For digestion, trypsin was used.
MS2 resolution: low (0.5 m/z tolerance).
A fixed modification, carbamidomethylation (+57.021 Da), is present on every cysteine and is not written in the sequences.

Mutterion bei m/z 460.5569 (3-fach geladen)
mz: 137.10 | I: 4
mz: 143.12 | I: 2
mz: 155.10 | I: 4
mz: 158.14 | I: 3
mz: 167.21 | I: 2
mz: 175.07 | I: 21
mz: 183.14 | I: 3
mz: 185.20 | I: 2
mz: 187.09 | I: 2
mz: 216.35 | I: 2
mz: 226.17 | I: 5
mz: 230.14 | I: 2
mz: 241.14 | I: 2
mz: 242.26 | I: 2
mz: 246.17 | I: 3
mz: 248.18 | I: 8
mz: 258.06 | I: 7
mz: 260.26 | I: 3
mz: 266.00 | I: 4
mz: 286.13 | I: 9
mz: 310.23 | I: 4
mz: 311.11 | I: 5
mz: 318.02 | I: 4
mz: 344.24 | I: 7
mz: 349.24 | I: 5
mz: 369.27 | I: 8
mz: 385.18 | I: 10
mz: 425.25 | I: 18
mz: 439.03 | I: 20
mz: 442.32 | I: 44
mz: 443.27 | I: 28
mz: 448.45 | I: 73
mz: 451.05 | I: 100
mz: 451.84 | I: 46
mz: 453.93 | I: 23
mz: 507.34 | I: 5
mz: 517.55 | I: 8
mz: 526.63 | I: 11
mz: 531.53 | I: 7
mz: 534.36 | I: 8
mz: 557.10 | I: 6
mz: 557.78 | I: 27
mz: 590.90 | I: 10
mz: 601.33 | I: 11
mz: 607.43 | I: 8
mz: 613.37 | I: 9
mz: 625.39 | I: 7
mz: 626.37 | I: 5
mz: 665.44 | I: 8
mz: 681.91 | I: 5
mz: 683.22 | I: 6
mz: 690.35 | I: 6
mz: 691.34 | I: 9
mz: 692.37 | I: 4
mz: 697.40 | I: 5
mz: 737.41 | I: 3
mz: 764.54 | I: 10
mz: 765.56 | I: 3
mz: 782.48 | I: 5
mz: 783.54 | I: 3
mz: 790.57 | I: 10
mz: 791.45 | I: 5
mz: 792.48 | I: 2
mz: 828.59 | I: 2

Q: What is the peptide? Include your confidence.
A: EK[+8.0142]TGAGMMDCK[+8.0142]K[+8.0142] - firm, 99%

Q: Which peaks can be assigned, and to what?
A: 155.10 y(1), 248.18 b(2)-H2O or b(5)++, 451.05 y(3), 507.34 y(9)++, 557.78 y(10)++, 613.37 b(11)++, 683.22 b(7), 697.40 y(5)

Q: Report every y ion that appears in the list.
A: y1, y3, y5, y9 and y10.

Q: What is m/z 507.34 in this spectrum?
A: The ion y(9)++ accounts for m/z 507.34: the last 9 residues (GAGMMDCKK), charge 2+.